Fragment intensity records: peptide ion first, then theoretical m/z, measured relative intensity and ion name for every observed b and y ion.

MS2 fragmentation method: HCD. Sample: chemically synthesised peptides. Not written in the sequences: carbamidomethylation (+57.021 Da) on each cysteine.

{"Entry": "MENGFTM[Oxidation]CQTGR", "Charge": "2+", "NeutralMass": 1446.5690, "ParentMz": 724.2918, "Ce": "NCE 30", "moz": [175.119, 232.140, 261.090, 333.188, 594.250, 621.277, 768.313, 869.360, 1016.429, 1073.450, 1187.493], "rel_int": [8, 24, 55, 26, 24, 51, 55, 100, 32, 55, 44], "annotation": ["y1", "y2", "b2", "y3", "y10^2", "y5", "y6", "y7", "y8", "y9", "y10"]}

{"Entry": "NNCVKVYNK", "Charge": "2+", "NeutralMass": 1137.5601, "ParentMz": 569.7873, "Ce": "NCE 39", "moz": [147.113, 229.093, 261.156, 389.124, 424.219, 455.744, 512.766, 523.287, 651.382, 715.356, 750.451, 878.419, 910.482], "rel_int": [89, 77, 100, 55, 96, 19, 15, 83, 66, 30, 45, 7, 29], "annotation": ["y1", "b2", "y2", "b3", "y3", "y7^2", "y8^2", "y4", "y5", "b6", "y6", "b7", "y7"]}

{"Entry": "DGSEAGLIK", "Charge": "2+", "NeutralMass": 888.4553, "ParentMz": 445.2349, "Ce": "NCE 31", "moz": [147.113, 173.056, 260.088, 260.197, 359.211, 373.281, 387.721, 389.130, 430.302, 460.167, 501.340, 517.189, 630.273, 630.382, 717.414, 774.436], "rel_int": [47, 41, 12, 43, 4, 6, 1, 3, 46, 1, 100, 2, 3, 49, 52, 30], "annotation": ["y1", "b2", "b3", "y2", "y7^2", "y3", "y8^2", "b4", "y4", "b5", "y5", "b6", "b7", "y6", "y7", "y8"]}

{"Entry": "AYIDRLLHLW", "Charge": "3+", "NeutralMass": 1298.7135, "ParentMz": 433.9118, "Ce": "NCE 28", "moz": [205.097, 235.108, 318.181, 419.258, 455.240, 476.772, 491.777, 533.314, 568.324, 614.846, 619.320, 681.408, 732.404, 837.509, 845.488, 952.536, 982.547, 1065.620], "rel_int": [15, 11, 25, 5, 6, 13, 3, 100, 1, 36, 1, 1, 1, 1, 3, 2, 1, 1], "annotation": ["y1", "b2", "y2", "y6^2", "y3", "y7^2", "b8^2", "y8^2", "y4", "y9^2", "b5", "y5", "b6", "y6", "b7", "y7", "b8", "y8"]}

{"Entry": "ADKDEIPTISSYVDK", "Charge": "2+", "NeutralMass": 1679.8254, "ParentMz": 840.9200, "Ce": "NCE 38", "moz": [147.113, 187.071, 262.140, 315.166, 361.208, 430.193, 524.271, 559.236, 611.304, 626.327, 672.320, 698.336, 811.420, 912.467, 1009.520], "rel_int": [43, 35, 59, 12, 25, 55, 27, 47, 24, 11, 28, 41, 21, 12, 100], "annotation": ["y1", "b2", "y2", "b3", "y3", "b4", "y4", "b5", "y5", "y11^2", "b6", "y6", "y7", "y8", "y9"]}

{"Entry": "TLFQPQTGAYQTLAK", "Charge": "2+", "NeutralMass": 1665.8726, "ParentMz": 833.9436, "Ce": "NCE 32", "moz": [147.113, 215.139, 218.150, 331.234, 362.207, 426.235, 432.282, 490.266, 540.788, 560.340, 587.319, 589.314, 653.344, 723.404, 794.441, 816.425, 851.462, 873.446, 944.484, 952.510, 1080.568, 1177.621, 1235.605, 1305.680, 1452.748], "rel_int": [7, 100, 12, 6, 27, 1, 10, 6, 1, 9, 1, 28, 1, 11, 4, 1, 16, 1, 1, 19, 5, 85, 1, 2, 2], "annotation": ["y1", "b2", "y2", "y3", "b3", "y8^2", "y4", "b4", "y10^2", "y5", "b5", "y11^2", "y12^2", "y6", "y7", "b7", "y8", "b8", "b9", "y9", "y10", "y11", "b11", "y12", "y13"]}

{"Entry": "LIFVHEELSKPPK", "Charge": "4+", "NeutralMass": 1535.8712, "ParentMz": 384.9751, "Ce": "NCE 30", "moz": [147.113, 171.113, 227.175, 244.166, 278.676, 335.218, 341.218, 355.529, 374.244, 388.552, 437.575, 464.261, 464.262, 469.313, 475.270, 532.790, 556.345, 582.325, 647.364, 655.859, 669.429, 798.472, 868.456, 927.515, 1064.573], "rel_int": [19, 6, 7, 32, 1, 2, 100, 15, 2, 6, 7, 2, 2, 6, 2, 68, 11, 19, 2, 20, 8, 9, 2, 15, 2], "annotation": ["y1", "y3^2", "b2", "y2", "y5^2", "y6^2", "y3", "y9^3", "b3", "y10^3", "y11^3", "y8^2", "b12^3", "y4", "y12^3", "y9^2", "y5", "y10^2", "b11^2", "y11^2", "y6", "y7", "b7", "y8", "y9"]}

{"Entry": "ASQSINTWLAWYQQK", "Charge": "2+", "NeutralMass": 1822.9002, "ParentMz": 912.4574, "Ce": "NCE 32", "moz": [147.113, 275.171, 287.135, 374.167, 403.230, 566.293, 752.373, 823.410, 936.494, 1122.573, 1223.621, 1337.664, 1537.780], "rel_int": [24, 29, 9, 24, 23, 100, 77, 66, 54, 39, 12, 73, 14], "annotation": ["y1", "y2", "b3", "b4", "y3", "y4", "y5", "y6", "y7", "y8", "y9", "y10", "y12"]}

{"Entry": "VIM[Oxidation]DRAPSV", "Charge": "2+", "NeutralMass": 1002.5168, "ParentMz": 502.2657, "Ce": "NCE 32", "moz": [118.086, 205.118, 213.160, 302.171, 316.165, 351.684, 360.195, 373.208, 396.189, 400.210, 443.726, 452.731, 529.309, 631.323, 644.336, 702.360, 791.372, 886.445, 904.456], "rel_int": [5, 2, 18, 10, 1, 3, 3, 2, 3, 1, 3, 15, 7, 5, 29, 14, 100, 5, 12], "annotation": ["y1", "y2", "b2", "y3", "b5^2", "b6^2", "b3", "y4", "y7^2", "b7^2", "b8^2", "y8^2", "y5", "b5", "y6", "b6", "y7", "b8", "y8"]}

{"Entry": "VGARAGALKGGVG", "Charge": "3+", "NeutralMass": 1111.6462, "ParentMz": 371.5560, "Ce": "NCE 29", "moz": [157.097, 175.108, 192.621, 228.140, 232.129, 265.668, 289.151, 292.169, 384.235, 412.759, 417.246, 441.269, 443.267, 469.780, 478.785, 507.296, 512.294, 519.314, 530.330, 583.331, 601.367, 658.388, 696.415, 729.425, 824.510, 938.553], "rel_int": [4, 3, 1, 1, 1, 1, 1, 1, 1, 1, 5, 1, 1, 11, 10, 100, 1, 1, 1, 1, 1, 1, 1, 1, 1, 1], "annotation": ["b2", "y2", "b4^2", "b5^2", "y3", "y6^2", "y4", "b7^2", "b4", "b9^2", "y5", "b10^2", "y10^2", "b11^2", "y11^2", "y12^2", "b6", "b12^2", "y6", "b7", "y7", "y8", "b8", "y9", "b9", "b11"]}

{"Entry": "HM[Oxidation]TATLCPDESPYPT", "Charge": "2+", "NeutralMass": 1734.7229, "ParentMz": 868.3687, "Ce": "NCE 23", "moz": [217.118, 285.102, 380.182, 386.149, 457.186, 477.234, 558.234, 564.266, 586.739, 630.255, 671.318, 678.782, 693.309, 760.313, 808.840, 831.349, 905.389, 928.402, 1043.428, 1065.419, 1172.471, 1178.503, 1259.503, 1279.551, 1519.619], "rel_int": [100, 1, 3, 1, 3, 24, 2, 9, 1, 4, 12, 4, 1, 7, 3, 31, 25, 1, 4, 10, 12, 2, 39, 1, 67], "annotation": ["y2", "b2", "y3", "b3", "b4", "y4", "b5", "y5", "b10^2", "b11^2", "b6", "b12^2", "y6", "b13^2", "b14^2", "b7", "y8", "b8", "b9", "y9", "b10", "y10", "b11", "y11", "b13"]}

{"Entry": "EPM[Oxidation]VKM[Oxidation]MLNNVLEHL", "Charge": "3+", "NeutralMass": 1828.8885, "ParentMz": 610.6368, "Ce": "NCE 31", "moz": [132.102, 269.161, 398.203, 511.287, 610.356, 679.352, 724.399, 728.886, 802.404, 838.442, 951.526], "rel_int": [28, 62, 32, 54, 100, 15, 30, 11, 7, 17, 5], "annotation": ["y1", "y2", "y3", "y4", "y5", "y11^2", "y6", "y12^2", "y13^2", "y7", "y8"]}